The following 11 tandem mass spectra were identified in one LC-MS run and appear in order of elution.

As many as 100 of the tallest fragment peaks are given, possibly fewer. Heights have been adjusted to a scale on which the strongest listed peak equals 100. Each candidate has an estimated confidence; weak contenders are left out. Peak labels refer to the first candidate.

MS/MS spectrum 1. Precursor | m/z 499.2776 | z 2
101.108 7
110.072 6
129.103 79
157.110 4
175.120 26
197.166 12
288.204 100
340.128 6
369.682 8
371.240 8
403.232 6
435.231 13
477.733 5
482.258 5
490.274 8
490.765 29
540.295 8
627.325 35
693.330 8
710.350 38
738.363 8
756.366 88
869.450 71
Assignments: 175.120: y1 +R, 288.204: y2 +L, 403.232: y3 +D, 540.295: y4 +H, 627.325: y5 +S, 756.366: y6 +E, 869.450: y7 +L, 435.231: y7 2+, 710.350: b6, 157.110: y1-H2O, 738.363: y6-H2O, 369.682: y6-H2O 2+, 693.330: b6-NH3, 101.108: a1, 490.274: precursor-H2O 2+, 490.765: precursor-NH3 2+, 340.128: internal SHD, 110.072: Imm-H
Candidate: KLESHDLR
Confidence in the match: 99%

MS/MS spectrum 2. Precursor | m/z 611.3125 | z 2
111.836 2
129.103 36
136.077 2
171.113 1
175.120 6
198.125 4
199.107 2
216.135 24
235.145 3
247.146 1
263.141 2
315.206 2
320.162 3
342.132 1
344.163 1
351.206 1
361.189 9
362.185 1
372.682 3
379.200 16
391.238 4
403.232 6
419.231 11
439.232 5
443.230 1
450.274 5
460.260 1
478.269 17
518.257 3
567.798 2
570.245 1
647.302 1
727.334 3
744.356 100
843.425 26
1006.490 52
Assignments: 175.120: y1 +R, 403.232: y3 +VE, 518.257: y4 +D, 647.302: y5 +E, 744.356: y6 +P, 372.682: y6 2+, 843.425: y7 +V, 1006.490: y8 +Y, 567.798: y9 2+ +K, 216.135: b2 +SK, 379.200: b3 +Y, 478.269: b4 +V, 727.334: y6-NH3, 198.125: b2-H2O, 199.107: b2-NH3, 361.189: b3-H2O, 460.260: b4-H2O, 351.206: a3, 450.274: a4, 235.145: internal YV-CO, 263.141: internal YV, 342.132: internal PED, 391.238: internal KYV, 570.245: internal PEDVE, 136.077: Imm-Y
Candidate: SKYVPEDVER
Confidence in the match: 99%

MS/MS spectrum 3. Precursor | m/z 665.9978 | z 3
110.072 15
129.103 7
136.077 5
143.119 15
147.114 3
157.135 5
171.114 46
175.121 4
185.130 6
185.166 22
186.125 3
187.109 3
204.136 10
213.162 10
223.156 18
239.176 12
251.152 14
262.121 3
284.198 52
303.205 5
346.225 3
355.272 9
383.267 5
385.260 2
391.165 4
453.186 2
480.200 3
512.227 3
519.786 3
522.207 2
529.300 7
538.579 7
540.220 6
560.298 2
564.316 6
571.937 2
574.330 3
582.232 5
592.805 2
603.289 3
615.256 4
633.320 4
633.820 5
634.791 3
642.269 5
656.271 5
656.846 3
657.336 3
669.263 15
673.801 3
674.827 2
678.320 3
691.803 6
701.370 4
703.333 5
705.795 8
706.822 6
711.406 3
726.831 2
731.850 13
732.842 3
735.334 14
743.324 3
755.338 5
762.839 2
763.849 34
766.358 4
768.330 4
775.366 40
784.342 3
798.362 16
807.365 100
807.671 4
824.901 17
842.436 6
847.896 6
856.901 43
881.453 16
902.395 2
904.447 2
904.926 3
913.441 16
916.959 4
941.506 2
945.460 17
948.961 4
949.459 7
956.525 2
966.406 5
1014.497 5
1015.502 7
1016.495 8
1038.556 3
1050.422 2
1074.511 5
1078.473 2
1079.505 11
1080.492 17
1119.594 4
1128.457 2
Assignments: 147.114: y1 +K, 204.136: y2 +G, 303.205: y3 +V, 564.316: y6 +GGF, 701.370: y7 +H, 945.460: y9 +PM[+15.9949], 1074.511: y10 +E, 678.320: y13 2+ +SGH, 706.822: y14 2+ +G, 735.334: y15 2+ +G, 763.849: y16 2+ +G, 807.365: y17 2+ +S, 856.901: y18 2+ +V, 913.441: y19 2+ +L, 948.961: y20 2+ +A, 171.114: b2 +VA, 284.198: b3 +L, 383.267: b4 +V, 129.103: y1-H2O, 186.125: y2-H2O, 187.109: y2-NH3, 674.827: y14-CH4SO 2+, 726.831: y15-NH3 2+, 731.850: y16-CH4SO 2+, 755.338: y16-NH3 2+, 775.366: y17-CH4SO 2+, 798.362: y17-H2O 2+, 824.901: y18-CH4SO 2+, 847.896: y18-H2O 2+, 904.926: y19-NH3 2+, 916.959: y20-CH4SO 2+, 143.119: a2, 355.272: a4, 157.135: internal AL-CO, 185.130: internal AL, 185.166: internal LV-CO, 213.162: internal LV, 262.121: internal GGF, 110.072: Imm-H, 949.459: y20 2+ 13C
Candidate: VALVSGGGSGHEPM[+15.9949]HGGFVGK
Confidence in the match: 99%

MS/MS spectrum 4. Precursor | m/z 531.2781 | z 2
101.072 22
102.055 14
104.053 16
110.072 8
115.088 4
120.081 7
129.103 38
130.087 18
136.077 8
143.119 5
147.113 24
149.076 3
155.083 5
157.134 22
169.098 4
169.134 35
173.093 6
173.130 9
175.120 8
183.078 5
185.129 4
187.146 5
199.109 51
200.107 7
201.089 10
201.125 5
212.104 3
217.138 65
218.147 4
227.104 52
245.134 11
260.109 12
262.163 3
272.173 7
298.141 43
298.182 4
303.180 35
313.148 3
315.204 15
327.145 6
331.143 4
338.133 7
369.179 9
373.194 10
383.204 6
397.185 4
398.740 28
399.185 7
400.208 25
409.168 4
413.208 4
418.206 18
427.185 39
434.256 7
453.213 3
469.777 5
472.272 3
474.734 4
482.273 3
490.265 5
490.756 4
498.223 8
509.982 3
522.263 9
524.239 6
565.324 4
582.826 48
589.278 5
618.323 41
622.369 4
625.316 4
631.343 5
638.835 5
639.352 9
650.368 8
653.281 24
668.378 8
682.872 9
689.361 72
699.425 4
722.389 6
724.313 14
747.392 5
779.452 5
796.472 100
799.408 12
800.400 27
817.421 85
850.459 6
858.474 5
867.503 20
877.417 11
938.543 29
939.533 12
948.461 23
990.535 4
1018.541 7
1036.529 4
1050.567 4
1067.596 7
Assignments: 175.120: y1 +R, 303.180: y3 +GA, 418.206: y4 +D, 618.323: y6 +SL, 689.361: y7 +A, 817.421: y8 +Q, 948.461: y9 +M, 474.734: y9 2+, 245.134: b2 +IM, 373.194: b3 +Q, 799.408: y8-H2O, 800.400: y8-NH3, 400.208: y8-H2O 2+, 217.138: a2, 331.143: internal MQA, 101.072: Imm-Q, 104.053: Imm-M
Candidate: IMQASLDGAR
Confidence in the match: 99%

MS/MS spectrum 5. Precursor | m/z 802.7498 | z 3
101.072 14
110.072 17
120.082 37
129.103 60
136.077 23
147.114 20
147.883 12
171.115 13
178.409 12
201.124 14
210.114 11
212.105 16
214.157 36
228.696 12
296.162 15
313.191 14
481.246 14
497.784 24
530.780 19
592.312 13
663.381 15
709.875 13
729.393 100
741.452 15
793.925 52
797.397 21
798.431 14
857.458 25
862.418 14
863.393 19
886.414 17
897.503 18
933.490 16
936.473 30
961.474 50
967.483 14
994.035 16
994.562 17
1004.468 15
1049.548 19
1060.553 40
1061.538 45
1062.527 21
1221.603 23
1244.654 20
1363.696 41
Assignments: 729.393: y7, 857.458: y8 +Q, 862.418: b7, 961.474: b8 +V, 481.246: b8 2+, 1060.553: b9 +V, 530.780: b9 2+, 1244.654: b11 +LA, 933.490: a8, 101.072: Imm-Q, 120.082: Imm-F
Candidate: SDNRFELVVLATGM[+15.9949]QPSIAGER
Confidence in the match: 90%

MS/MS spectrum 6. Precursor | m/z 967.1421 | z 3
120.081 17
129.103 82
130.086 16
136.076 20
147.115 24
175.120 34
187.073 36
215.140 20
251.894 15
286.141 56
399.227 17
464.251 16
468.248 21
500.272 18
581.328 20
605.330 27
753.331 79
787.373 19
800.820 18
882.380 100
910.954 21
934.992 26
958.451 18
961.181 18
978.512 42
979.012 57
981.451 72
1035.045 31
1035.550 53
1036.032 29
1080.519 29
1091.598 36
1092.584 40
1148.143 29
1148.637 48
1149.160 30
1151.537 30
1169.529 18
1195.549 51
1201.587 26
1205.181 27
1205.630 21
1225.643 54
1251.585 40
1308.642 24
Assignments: 175.120: y1 +R, 882.380: y7, 981.451: y8 +V, 1080.519: y9 +V, 1195.549: y10 +D, 1308.642: y11 +L, 187.073: b2 +EG, 286.141: b3 +V, 399.227: b4 +I, 500.272: b5 +T, 581.328: b6-H2O, 787.373: b15-H2O 2+, 120.081: Imm-F
Candidate: EGVITVEEAKGM[+15.9949]ETTLDVVEGMQFDR
Confidence in the match: 90%

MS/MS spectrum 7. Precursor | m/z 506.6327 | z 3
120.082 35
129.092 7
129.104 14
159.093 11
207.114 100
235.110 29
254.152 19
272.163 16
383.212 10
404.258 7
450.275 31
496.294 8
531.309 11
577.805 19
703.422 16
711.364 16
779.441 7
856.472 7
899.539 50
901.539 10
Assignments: 404.258: y3 +KEK, 703.422: y5 +WI, 899.539: y7 +PV, 450.275: y7 2+, 235.110: b2 +SF, 129.104: y1-H2O, 207.114: a2, 254.152: internal LSA-H2O, 272.163: internal LSA, 383.212: internal PVW, 496.294: internal IPVW, 120.082: Imm-F, 159.093: Imm-W
Candidate: SFLSAIPVWIKEK
Confidence in the match: 90%

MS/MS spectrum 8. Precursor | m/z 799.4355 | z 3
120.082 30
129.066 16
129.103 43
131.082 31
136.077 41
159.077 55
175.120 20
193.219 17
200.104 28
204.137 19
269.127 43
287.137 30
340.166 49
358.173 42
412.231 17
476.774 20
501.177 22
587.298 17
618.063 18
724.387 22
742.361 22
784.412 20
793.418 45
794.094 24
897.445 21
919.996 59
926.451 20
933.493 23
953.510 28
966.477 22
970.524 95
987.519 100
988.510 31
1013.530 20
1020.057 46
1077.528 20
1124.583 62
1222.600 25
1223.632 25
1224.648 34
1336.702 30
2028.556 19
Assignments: 204.137: y2 +GK, 987.519: y10, 1124.583: y11 +H, 1223.632: y12 +V, 919.996: y18 2+, 970.524: y19 2+ +T, 1020.057: y20 2+ +V, 159.077: b2 +SA, 287.137: b4 +AG, 358.173: b5 +A, 129.103: y1-H2O, 269.127: b4-H2O, 340.166: b5-H2O, 131.082: a2, 793.418: precursor-H2O 3+, 129.066: internal AG, 200.104: internal AAG, 120.082: Imm-F
Candidate: SAAGAVTGAFNLIVHPADSLSNVGK
Confidence in the match: 90%

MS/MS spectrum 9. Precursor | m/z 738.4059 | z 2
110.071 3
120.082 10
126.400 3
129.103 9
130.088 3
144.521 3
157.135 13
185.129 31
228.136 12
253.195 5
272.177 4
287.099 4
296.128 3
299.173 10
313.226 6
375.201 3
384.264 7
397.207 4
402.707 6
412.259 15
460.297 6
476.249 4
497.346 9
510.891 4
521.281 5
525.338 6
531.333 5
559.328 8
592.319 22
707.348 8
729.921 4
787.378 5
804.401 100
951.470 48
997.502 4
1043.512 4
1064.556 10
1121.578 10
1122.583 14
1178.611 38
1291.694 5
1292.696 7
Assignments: 521.281: y4, 592.319: y5 +A, 707.348: y6 +D, 804.401: y7 +P, 402.707: y7 2+, 951.470: y8 +F, 1064.556: y9 +L, 1121.578: y10 +G, 1178.611: y11 +G, 1291.694: y12 +L, 185.129: b2 +LA, 412.259: b5 +LGG, 525.338: b6 +L, 787.378: y7-NH3, 157.135: a2, 384.264: a5, 497.346: a6, 228.136: internal LGG, 299.173: internal ALGG, 375.201: internal GGLF, 120.082: Imm-F, 1292.696: y12 13C
Candidate: LALGGLFPDAFQAR
Confidence in the match: 99%

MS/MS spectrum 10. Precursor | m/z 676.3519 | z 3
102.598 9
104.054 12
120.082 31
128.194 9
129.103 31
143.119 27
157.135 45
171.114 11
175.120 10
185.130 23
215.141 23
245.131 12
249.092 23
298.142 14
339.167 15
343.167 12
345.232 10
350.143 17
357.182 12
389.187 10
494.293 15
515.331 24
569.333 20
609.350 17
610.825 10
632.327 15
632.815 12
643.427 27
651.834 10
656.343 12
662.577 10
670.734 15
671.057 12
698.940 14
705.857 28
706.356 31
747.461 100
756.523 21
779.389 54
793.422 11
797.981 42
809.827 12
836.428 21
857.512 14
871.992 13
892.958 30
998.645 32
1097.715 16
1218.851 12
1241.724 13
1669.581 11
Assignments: 175.120: y1 +R, 494.293: y3 +YR, 632.327: y10 2+, 705.857: y11 2+ +F, 779.389: y12 2+ +F, 892.958: y14 2+ +NL, 357.182: b3 +EIN, 339.167: b3-H2O, 215.141: a2, 120.082: Imm-F, 706.356: y11 2+ 13C
Candidate: EINLFFSPEELVDYRR
Confidence in the match: 90%
Probable second peptide in the scan: ALTM[+15.9949]TPAEVVEIIKVAGLR (3+), giving 185.130: b2, 515.331: y5, 643.427: y6, 998.645: y9, 1097.715: y10

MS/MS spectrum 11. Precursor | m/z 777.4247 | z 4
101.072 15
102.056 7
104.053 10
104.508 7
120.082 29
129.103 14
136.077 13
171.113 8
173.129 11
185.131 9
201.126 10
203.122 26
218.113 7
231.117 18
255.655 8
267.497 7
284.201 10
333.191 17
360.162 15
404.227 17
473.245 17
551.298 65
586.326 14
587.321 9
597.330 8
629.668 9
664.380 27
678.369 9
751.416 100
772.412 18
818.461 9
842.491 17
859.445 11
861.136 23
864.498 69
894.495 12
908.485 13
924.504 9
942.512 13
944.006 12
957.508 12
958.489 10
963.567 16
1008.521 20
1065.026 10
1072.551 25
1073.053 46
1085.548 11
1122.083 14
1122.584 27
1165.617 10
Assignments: 333.191: y3 +GTR, 404.227: y4 +A, 551.298: y5 +F, 664.380: y6 +L, 751.416: y7 +S, 864.498: y8 +I, 963.567: y9 +V, 231.117: b2 +MV, 360.162: b3 +E, 473.245: b4 +L, 586.326: b5 +L, 842.491: b7 +KQ, 908.485: b15 2+, 944.006: b16 2+ +A, 629.668: b16 3+, 1008.521: b17 2+ +E, 1072.551: b18 2+ +Q, 1122.083: b19 2+ +V, 203.122: a2, 171.113: internal VA, 173.129: internal IS-CO, 201.126: internal IS, 101.072: Imm-Q, 102.056: Imm-E, 104.053: Imm-M, 120.082: Imm-F, 136.077: Imm-Y, 1073.053: b18 2+ 13C, 1122.584: b19 2+ 13C
Candidate: MVELLKQPQYKPM[+15.9949]NVAEQVISLFAGTR
Confidence in the match: 99%

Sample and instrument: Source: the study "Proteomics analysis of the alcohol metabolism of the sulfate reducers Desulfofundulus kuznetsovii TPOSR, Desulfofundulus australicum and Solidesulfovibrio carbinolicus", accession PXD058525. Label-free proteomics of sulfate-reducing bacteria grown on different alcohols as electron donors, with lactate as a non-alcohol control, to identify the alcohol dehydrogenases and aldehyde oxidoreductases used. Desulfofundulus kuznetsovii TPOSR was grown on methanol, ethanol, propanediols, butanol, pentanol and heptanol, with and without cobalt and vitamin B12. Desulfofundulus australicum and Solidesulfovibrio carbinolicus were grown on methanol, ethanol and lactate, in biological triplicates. Proteins were subjected to digestion with trypsin. Measured on Orbitrap Exploris 480 (HCD).